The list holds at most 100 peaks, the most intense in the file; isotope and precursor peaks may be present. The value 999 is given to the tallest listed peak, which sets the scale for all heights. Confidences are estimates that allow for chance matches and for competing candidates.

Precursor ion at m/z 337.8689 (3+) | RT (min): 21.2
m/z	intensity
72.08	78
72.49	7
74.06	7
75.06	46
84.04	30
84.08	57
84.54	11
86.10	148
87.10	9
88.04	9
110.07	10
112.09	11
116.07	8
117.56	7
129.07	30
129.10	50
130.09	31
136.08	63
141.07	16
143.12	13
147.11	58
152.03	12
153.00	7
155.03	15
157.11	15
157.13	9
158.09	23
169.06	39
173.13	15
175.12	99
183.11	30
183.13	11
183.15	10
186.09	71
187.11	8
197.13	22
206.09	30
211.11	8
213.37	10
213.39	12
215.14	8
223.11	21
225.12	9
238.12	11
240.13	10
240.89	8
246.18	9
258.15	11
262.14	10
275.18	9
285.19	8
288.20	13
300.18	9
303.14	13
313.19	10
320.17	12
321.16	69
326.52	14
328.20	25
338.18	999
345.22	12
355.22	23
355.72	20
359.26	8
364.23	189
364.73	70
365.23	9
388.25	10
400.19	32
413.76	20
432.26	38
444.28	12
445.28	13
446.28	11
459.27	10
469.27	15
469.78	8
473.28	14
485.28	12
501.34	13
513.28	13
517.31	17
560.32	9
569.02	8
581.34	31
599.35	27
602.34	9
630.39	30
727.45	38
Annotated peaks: 72.08 is imm(V); 74.06 is y1++; 84.04 is imm(Q-NH3); 84.08 is imm(K-NH3); 86.10 is imm(L/I); 87.10 is imm(L/I) 13C; 88.04 is imm(D); 112.09 is imm(R-NH3); 129.10 is y1-H2O; 130.09 is y1-NH3; 147.11 is y1; 158.09 is a2; 169.06 is b2-NH3; 186.09 is b2; 262.14 is y2; 355.22 is y6-H2O++; 355.72 is y6-NH3++; 364.23 is y6++; 364.73 is y6++ 13C; 365.23 is y6++ 13C2; 413.76 is y7++; 469.27 is y8-NH3++; 517.31 is y4; 581.34 is int. PLRVD; 630.39 is y5; 727.45 is y6
Hits:
- GQVPLRVDK - 0.99
Modifications: none
Molecular formula: C44H78N14O13
Calculated mass: 1010.5873 Da
Precursor error: -2.4 ppm
Intensity explained: 35%
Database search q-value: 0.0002

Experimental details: The biological source of the sample is Maribacter sp. MAR_2009_72. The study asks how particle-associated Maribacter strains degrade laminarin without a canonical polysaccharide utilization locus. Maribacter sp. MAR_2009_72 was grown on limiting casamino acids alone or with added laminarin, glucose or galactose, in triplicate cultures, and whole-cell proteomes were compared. The sample: strain: MAR_2009_72 (DSM 29384); material: cells; medium: HaHa_100V with 0.3 g/L casamino acids; treatment: galactose; dose: 2 g/L; time: harvest at OD600 0.25. Peptides were produced with trypsin as the protease. Mass spectrometer: Q Exactive HF. Fragmentation method: HCD.